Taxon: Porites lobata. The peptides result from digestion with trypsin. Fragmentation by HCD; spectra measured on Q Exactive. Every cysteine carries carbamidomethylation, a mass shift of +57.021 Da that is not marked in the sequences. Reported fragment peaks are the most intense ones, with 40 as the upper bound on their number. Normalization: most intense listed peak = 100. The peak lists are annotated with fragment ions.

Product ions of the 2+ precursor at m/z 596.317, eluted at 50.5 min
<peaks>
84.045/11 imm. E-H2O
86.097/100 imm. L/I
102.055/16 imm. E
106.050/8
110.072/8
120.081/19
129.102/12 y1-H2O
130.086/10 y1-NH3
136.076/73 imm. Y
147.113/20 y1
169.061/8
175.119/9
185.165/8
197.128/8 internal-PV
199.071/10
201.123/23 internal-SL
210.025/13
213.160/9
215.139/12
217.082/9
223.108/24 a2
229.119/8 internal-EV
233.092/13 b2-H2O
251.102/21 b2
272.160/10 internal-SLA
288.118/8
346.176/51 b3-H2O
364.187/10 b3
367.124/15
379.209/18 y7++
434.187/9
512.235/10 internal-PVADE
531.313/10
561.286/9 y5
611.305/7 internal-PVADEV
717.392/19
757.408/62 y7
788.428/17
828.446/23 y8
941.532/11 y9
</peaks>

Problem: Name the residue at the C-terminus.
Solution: K, that is, lysine.

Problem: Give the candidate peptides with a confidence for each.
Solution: YSLAPVADEVK (99%)

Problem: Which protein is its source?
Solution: Phosphoglycerate kinase (PLOB_00032916, A0ABN8NYX7), residues 74 to 84.

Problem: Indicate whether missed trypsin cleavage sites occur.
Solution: Zero.